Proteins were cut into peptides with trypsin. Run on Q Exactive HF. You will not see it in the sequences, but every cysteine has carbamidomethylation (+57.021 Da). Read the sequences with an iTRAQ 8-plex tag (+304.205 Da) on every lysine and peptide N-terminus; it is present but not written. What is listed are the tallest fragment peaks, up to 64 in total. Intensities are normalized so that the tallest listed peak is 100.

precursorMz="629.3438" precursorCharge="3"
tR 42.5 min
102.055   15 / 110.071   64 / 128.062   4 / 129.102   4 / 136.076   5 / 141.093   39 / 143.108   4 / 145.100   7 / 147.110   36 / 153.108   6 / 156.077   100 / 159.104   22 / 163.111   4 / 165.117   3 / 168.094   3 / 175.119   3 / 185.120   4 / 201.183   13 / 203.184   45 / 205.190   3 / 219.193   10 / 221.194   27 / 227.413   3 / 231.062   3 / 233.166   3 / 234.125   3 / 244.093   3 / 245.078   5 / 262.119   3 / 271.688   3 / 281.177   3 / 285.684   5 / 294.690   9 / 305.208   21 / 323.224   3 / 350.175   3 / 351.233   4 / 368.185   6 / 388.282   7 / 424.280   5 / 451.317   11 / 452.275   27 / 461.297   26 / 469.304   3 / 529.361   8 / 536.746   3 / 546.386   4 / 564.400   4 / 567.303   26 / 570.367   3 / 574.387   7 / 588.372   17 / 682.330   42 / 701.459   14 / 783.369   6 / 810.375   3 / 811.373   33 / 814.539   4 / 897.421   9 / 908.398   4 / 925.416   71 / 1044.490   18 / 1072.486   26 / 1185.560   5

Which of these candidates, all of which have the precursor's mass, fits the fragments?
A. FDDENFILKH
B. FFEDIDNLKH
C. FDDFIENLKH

A.

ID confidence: confident, 99%
Annotated peaks: Imm-E 102.055; Imm-H 110.071; y1 156.077; int(DD) 231.062; int(EN) 244.093; int(NF) 262.119; y2++ 294.690; tag ion 305.208; y3++ 351.233; a1 424.280; b1 452.275; int(LK) 546.386; b2 567.303; y2 588.372; b3 682.330; y3 701.459; b4 811.373; y4 814.539; a5 897.421; b5-NH3 908.398; b5 925.416; a6 1044.490; b6 1072.486; b7 1185.560